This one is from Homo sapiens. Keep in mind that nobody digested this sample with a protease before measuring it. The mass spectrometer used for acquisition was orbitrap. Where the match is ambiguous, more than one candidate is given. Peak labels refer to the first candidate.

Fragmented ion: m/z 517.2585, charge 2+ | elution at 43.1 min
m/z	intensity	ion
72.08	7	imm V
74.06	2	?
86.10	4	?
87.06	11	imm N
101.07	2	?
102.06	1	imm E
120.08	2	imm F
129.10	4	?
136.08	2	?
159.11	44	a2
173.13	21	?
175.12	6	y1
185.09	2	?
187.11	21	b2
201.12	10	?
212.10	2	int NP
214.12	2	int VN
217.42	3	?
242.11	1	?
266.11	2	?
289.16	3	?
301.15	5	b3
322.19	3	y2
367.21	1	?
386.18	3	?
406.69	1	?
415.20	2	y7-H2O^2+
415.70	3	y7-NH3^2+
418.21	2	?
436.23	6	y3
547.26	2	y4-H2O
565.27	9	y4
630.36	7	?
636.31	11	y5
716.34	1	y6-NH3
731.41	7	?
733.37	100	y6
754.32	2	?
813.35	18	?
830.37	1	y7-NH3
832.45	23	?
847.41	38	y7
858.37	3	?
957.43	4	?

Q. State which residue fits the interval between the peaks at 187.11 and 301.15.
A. Between the peaks lies a gap of 114.04, matching asparagine (N), for which the residue mass is 114.04.

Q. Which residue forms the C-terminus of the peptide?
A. R, arginine.

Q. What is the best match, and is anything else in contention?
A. SVNPAENFR - confident

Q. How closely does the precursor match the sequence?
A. The expected m/z is 517.2567, making the error +3.5 ppm.

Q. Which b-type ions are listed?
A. b2 and b3.